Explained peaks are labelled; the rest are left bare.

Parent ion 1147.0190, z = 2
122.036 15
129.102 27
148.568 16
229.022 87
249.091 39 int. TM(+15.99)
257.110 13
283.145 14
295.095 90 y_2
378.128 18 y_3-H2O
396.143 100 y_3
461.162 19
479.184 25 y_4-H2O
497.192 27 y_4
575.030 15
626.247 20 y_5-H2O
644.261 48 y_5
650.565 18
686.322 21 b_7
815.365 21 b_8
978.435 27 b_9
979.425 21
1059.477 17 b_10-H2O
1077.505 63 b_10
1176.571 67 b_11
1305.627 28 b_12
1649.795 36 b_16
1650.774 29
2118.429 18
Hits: {"KWGDAGAEYVVESTGVFTTM(+15.99)E": "99%"}
PTMs: oxidation on M20
Theoretical neutral mass: 2292.0256 Da
Precursor error: -1.0 ppm
Share of listed intensity explained: 69%
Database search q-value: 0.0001
Protein: Glyceraldehyde-3-phosphate dehydrogenase (GAPDH, P04406)
Species: Homo sapiens

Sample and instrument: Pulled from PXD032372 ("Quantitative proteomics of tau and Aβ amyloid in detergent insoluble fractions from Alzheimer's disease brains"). Origin (species): Homo sapiens. Sample details: material: frontal cortex; clinical group: Alzheimer's disease. Proteolysis was carried out with Lys-N. The measurements used Orbitrap Eclipse as the mass spectrometer and HCD for fragmentation.